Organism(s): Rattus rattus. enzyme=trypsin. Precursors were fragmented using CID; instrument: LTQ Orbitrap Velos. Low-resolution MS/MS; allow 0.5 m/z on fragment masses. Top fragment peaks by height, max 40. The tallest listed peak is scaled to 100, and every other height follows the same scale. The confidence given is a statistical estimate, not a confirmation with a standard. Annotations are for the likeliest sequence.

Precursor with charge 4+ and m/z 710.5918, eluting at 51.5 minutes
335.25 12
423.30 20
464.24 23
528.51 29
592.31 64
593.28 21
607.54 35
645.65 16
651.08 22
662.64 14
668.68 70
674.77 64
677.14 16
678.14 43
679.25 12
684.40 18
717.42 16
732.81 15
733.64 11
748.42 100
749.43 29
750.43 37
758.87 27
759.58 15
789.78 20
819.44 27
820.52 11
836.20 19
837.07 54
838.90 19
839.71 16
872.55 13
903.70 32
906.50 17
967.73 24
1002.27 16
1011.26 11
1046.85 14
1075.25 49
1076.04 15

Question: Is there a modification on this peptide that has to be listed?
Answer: Yes, report an iTRAQ 8-plex tag on the N-terminus, carbamidomethylation on C13 and carbamidomethylation on C22.

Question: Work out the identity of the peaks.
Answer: 335.25 -> y2 +C(+57.02)R | 464.24 -> y3 +E | 592.31 -> y4 +Q | 748.42 -> y6 +GV | 819.44 -> y7 +A | 906.50 -> y8 +S | 662.64 -> y11^2 +C(+57.02)EQ | 423.30 -> b5^2 | 528.51 -> b7^2 +PL | 607.54 -> b9^2 +SA | 651.08 -> b10^2 +S | 758.87 -> b12^2 +TD | 838.90 -> b13^2 +C(+57.02) | 903.70 -> b14^2 +E | 967.73 -> b15^2 +Q | 1011.26 -> b16^2 +S | 1046.85 -> b17^2 +A | 1075.25 -> b18^2 +G | 1002.27 -> b16-18^2 | 593.28 -> y4 M+1 | 749.43 -> y6 M+1 | 820.52 -> y7 M+1

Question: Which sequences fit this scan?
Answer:
1. (+304.21)-VRDGLPLSASTDC(+57.02)EQSAGVQEC(+57.02)R 99%

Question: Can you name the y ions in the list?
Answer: y2, y3, y4, y6, y7, y8 and y11.

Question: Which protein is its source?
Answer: Vesicle-trafficking protein SEC22a (Sec22a, Q642F4, Rattus norvegicus), residues 12 to 34.

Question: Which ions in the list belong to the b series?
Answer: b5, b7, b9, b10, b12, b13, b14, b15, b16, b17 and b18.

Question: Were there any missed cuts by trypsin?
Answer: The peptide has 1, after R2.